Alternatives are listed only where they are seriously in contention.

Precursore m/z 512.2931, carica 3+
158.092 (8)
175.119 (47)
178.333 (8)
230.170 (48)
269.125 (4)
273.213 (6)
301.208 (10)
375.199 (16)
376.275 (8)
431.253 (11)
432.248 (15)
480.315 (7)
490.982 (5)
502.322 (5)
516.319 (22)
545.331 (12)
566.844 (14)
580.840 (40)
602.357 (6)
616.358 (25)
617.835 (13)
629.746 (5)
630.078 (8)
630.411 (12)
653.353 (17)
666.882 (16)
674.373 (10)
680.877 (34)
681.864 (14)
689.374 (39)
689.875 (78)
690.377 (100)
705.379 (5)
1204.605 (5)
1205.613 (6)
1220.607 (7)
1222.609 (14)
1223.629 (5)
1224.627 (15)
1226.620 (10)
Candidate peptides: {"[+229.1629]-AMLEK[+229.1629]EAER": "very strong, 99%"}
Elemental formula: C60[13C]8H117N15[15N]2O20S
Theoretical neutral mass: 1533.8591 Da
Intensity explained: 43%
Species: Homo sapiens
Order not shown by the fragments: none
Fragment annotation: 230.170 (intact tag), 175.119 (y1), 580.840 (b6^2+), 680.877 (b8^2+), 616.358 (b7^2+), 516.319 (b5^2+), 375.199 (y3), 432.248 (b2), 617.835 (y8^2+), 545.331 (b3), 431.253 (y5^2+), 301.208 (b1), 674.373 (b4), 158.092 (y1-NH3), 273.213 (a1)

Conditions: Sample organism: Homo sapiens. The digestion used trypsin. Precursors were fragmented using HCD; instrument: Orbitrap Fusion Lumos.